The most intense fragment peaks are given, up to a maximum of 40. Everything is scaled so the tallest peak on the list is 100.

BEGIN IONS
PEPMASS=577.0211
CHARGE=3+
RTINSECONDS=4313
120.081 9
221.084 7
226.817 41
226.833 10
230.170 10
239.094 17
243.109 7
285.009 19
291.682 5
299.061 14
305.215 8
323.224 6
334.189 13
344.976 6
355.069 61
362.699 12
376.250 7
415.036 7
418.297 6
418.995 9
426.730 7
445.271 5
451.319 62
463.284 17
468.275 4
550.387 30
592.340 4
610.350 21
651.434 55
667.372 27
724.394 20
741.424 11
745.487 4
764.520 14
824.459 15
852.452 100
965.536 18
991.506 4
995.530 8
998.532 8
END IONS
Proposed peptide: [TMTpro]-ASFGGQIITVK[TMTpro] (almost certain)
PTMs: a TMTpro tag on the N-terminus and a TMTpro tag on K11
Elemental formula: C67[13C]14H135N15[15N]4O21
Intensity explained: 59%
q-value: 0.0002
Observed mass: 1728.041 Da
Residues whose order the peaks leave open: none
Matched peaks: 451.32 = y1, 550.39 = y2, 651.43 = y3, 764.52 = y4, 376.25 = b1, 463.28 = b2, 610.35 = b3, 667.37 = b4, 724.39 = b5, 852.45 = b6, 965.54 = b7, 445.27 = b2-H2O, 592.34 = b3-H2O, 824.46 = a6, 243.11 = internal-GGQ, 120.08 = Imm-F, 305.22 = cleaved tag

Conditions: Enzyme used for proteolysis: trypsin. Which instrument? Orbitrap Fusion Lumos.